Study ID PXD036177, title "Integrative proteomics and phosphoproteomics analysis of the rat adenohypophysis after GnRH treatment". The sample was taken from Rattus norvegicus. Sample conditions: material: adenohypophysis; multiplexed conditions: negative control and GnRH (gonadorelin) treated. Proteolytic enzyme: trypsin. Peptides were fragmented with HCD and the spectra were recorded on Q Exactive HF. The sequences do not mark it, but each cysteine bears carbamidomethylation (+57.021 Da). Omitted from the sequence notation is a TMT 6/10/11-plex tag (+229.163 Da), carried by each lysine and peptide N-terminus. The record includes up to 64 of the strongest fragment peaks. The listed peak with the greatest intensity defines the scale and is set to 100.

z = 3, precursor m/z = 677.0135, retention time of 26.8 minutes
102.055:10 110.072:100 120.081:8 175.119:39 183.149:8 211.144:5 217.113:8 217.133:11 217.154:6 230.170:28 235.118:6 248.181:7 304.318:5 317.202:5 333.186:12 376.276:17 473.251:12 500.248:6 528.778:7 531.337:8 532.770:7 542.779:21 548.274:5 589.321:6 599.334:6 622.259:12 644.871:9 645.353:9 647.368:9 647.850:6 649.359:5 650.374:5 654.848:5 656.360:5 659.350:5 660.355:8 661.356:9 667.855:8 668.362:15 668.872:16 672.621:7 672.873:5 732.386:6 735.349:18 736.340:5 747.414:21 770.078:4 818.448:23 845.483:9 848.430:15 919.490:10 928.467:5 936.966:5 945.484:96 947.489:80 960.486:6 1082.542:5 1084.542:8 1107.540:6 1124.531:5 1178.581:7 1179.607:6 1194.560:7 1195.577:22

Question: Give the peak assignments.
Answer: 175.12 (y1+ +R) | 333.19 (y3+ +GT) | 622.26 (y5+ +CE) | 735.35 (y6+ +L) | 848.43 (y7+ +L) | 945.48 (y8+ +P) | 473.25 (y8++) | 1082.54 (y9+ +H) | 531.34 (b3+ +TTV) | 747.41 (b5+ +SE) | 818.45 (b6+ +A) | 947.49 (b7+ +E) | 1084.54 (b8+ +H) | 542.78 (b8++) | 647.85 (b10++ +PL) | 928.47 (y8-NH3+) | 532.77 (y9-H2O++) | 1194.56 (y10-NH3+) | 919.49 (a7+) | 183.15 (internal PL-CO) | 211.14 (internal PL) | 235.12 (internal HP) | 102.06 (imm. E) | 110.07 (imm. H) | 230.17 (whole tag)

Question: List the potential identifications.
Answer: TTVSEAEHPLLCEGTR (confidence 99%)

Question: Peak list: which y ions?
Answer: y1, y3, y5, y6, y7, y8 and y9.

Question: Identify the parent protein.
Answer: Zinc finger, SWIM-type containing 8 (Zswim8, A0A8I6B124), residues 969 to 984.

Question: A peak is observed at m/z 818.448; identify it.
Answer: The signal at m/z 818.448 corresponds to b6+, namely the first 6 residues (TTVSEA), charge 1+.